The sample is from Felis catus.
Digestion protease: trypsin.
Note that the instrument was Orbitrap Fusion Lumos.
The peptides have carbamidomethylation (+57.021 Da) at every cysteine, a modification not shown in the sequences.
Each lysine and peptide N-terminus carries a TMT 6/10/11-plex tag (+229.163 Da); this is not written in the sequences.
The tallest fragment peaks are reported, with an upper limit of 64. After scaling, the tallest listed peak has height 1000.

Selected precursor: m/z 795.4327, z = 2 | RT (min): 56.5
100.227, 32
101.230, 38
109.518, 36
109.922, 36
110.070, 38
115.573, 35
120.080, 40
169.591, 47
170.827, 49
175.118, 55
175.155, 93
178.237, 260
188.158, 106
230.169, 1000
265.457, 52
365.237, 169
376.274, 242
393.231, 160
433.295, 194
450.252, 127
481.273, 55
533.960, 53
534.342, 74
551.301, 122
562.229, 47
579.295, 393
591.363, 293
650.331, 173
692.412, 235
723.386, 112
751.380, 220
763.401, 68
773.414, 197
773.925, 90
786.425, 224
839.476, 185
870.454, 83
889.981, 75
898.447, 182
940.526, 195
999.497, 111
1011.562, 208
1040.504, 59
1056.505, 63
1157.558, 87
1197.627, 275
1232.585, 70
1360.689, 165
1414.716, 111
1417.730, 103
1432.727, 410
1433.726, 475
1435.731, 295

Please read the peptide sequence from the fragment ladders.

Neutral mass 1588.851 Da (precursor m/z 795.4327, 2+).

Series: y; read from: C-terminus; start: water plus a proton (19.018):
y1 376.274: +357.256 = K(+229.16)
y2 433.295: +57.021 = G
y3 534.342: +101.047 = T
y4 591.363: +57.021 = G
y5 692.412: +101.049 = T
y6 839.476: +147.064 = F
y7 940.526: +101.050 = T
y8 1011.562: +71.036 = A
y? 1197.627: +186.065 = maybe W, or A + D, or E + G; order not shown
Delta (MH+ - last y): 392.23 = Y with the terminal +229.16

b series, reading in from the N-terminus, initial value a proton (1.007):
b1 393.231: +392.224 = Y with the terminal +229.16
b2 450.252: +57.021 = G
b3 579.295: +129.043 = E
b4 650.331: +71.036 = A
b5 751.380: +101.049 = T
b6 898.447: +147.067 = F
b7 999.497: +101.050 = T
b8 1056.505: +57.008 = G
b9 1157.558: +101.053 = T
Delta mass, final b ion to full peptide (MH+ minus water): 414.29 = maybe G + K(+229.16); order not shown

Sequence matched: YGEATFTGTGK (theoretical mass 1588.850 Da).

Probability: 99%
Fragment assignments: 376.274 -> y1, 433.295 -> y2, 534.342 -> y3, 591.363 -> y4, 692.412 -> y5, 839.476 -> y6, 940.526 -> y7, 1011.562 -> y8, 1197.627 -> y10, 393.231 -> b1, 450.252 -> b2, 579.295 -> b3, 650.331 -> b4, 751.380 -> b5, 898.447 -> b6, 999.497 -> b7, 1056.505 -> b8, 1157.558 -> b9, 365.237 -> a1, 551.301 -> a3, 723.386 -> a5, 870.454 -> a6, 786.425 -> precursor-18^2, 120.080 -> F immonium, 230.169 -> tag ion